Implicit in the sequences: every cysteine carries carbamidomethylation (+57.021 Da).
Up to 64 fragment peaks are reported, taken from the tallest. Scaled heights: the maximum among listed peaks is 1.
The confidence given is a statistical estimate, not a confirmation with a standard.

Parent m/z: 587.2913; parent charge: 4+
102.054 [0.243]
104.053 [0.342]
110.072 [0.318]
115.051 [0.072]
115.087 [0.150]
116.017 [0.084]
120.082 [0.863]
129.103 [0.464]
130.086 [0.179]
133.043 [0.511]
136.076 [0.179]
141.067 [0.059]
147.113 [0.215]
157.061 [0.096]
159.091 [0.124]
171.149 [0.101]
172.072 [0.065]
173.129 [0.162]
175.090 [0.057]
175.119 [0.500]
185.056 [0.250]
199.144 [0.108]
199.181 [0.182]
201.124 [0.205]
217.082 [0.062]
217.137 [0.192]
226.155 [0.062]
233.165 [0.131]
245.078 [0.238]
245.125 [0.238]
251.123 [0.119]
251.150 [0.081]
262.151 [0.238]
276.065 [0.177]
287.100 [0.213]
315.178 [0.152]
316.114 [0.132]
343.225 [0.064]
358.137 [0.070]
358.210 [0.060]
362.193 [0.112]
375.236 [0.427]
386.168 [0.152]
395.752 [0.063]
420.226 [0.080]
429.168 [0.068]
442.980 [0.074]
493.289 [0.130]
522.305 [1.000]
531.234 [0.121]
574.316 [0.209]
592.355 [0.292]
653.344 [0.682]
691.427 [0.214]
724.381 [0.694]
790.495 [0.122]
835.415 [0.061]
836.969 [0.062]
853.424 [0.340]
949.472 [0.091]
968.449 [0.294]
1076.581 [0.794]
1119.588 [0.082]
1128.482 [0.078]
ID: NKHIVVVGGGDAACDEAMFLSR
Estimated probability: 0.98
Modified residues: only the fixed ones; Molecular formula: C99H160N30O32S2; Theoretical neutral mass: 2345.1256 Da; Precursor error: +4.5 ppm; Explained intensity: 75%; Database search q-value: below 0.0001; Protein: Thioredoxin reductase (trxB, A0A0B7GWQ5); Location: 144-165; Residues whose order the peaks leave open: N1-I4, G8-D11
Annotated peaks:
- 522.305: y4
- 120.082: imm. F
- 1076.581: b11
- 724.381: y6
- 653.344: y5
- 133.043: imm. C(cam)
- 175.119: y1
- 375.236: y3
- 104.053: imm. M
- 853.424: y7
- 110.072: imm. H
- 968.449: y8
- 592.355: b5
- 102.054: imm. E
- 262.151: y2
- 245.125: y2-NH3
- 245.078: DE internal
- 691.427: b6
- 287.100: GGGD internal
- 574.316: b12^2+
- 201.124: LS internal
- 276.065: CD internal
- 173.129: LS-CO internal
- 316.114: DEA internal
- 493.289: b4
- 790.495: b7
- 362.193: b3-H2O
- 199.144: VV internal
- 171.149: VV-CO internal
- 251.150: HI internal
- 1128.482: y9
- 115.051: GG internal
- 172.072: GGG internal
- 395.752: b7^2+
- 217.082: DE-CO internal
- 835.415: y7-H2O
- 358.210: y3-NH3

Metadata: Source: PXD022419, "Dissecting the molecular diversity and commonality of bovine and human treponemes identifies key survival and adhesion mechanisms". Sample details: material: cell pellet. Digest: trypsin. Data were collected on Q Exactive.